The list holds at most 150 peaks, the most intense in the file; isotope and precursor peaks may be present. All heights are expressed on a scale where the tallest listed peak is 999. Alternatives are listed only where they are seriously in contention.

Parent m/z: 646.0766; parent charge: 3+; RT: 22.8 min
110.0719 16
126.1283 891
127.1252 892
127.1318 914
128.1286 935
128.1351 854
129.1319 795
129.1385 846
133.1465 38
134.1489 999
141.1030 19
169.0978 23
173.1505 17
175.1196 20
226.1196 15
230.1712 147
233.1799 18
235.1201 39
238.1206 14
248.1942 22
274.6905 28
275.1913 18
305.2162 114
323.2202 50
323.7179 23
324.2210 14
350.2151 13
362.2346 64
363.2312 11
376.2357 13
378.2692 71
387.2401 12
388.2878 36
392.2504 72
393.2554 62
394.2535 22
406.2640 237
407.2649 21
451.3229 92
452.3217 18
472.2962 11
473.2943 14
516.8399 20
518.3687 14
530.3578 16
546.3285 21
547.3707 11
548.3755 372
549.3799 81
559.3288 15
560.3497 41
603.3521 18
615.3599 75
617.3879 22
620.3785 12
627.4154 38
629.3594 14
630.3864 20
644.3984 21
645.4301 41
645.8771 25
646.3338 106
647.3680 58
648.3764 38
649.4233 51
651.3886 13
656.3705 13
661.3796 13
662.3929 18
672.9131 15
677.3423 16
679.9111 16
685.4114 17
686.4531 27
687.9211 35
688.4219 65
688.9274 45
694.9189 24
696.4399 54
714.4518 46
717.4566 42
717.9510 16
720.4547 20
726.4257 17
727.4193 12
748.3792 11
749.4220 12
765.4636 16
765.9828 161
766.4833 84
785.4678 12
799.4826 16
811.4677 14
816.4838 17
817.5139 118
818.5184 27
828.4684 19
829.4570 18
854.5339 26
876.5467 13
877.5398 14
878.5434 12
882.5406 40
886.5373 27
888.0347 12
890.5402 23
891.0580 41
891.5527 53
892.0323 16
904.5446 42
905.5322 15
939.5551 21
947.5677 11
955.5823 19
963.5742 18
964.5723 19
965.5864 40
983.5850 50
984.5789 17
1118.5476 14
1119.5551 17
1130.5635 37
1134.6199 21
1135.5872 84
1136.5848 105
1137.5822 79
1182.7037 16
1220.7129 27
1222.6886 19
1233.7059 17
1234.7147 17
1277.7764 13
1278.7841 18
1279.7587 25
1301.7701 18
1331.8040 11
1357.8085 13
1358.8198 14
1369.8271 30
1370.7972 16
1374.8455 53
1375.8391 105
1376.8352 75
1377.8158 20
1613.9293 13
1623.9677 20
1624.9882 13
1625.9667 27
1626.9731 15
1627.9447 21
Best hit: (tmtpro)-TPPK(tmtpro)SPATPK(tmtpro) (very strong, 99%)
PTMs: a TMTpro tag on the N-terminus, a TMTpro tag on K4 and a TMTpro tag on K10 | Calculated monoisotopic mass: 1935.1975 Da | Precursor mass error: +5.4 ppm | Share of listed intensity explained: 74% | Bond coverage: 8 of 9 | Protein: Microtubule-associated protein 2 (Map2, P20357) | Location: 1650-1659 | Measured neutral mass: 1935.208 Da
Assigned peaks: 451.3229 is y1 | 548.3755 is y2 | 274.6905 is y2++ | 649.4233 is y3 | 720.4547 is y4 | 817.5139 is y5 | 904.5446 is y6 | 717.4566 is y8++ | 765.9828 is y9++ | 406.2640 is b1 | 516.8399 is b4++ | 560.3497 is b5++ | 644.3984 is b7++ | 694.9189 is b8++ | 886.5373 is y6-H2O | 378.2692 is a1 | 627.4154 is int(PPK(tmtpro)) | 714.4518 is int(PPK(tmtpro)S) | 882.5406 is int(PPK(tmtpro)SPA) | 305.2162 is cleaved tag | 126.1283 is reporter | 127.1252 is reporter | 127.1318 is reporter | 128.1286 is reporter | 128.1351 is reporter | 129.1319 is reporter | 129.1385 is reporter | 133.1465 is reporter | 134.1489 is reporter | 275.1913 is y2++ M+1 | 407.2649 is b1 M+1 | 452.3217 is y1 M+1 | 549.3799 is y2 M+1 | 766.4833 is y9++ M+1 | 818.5184 is y5 M+1

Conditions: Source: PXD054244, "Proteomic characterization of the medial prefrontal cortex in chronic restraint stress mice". The sample was obtained from Mus musculus. Sample details: material: medial prefrontal cortex. Proteolytic enzyme: trypsin. Spectra were acquired on Orbitrap Fusion Lumos.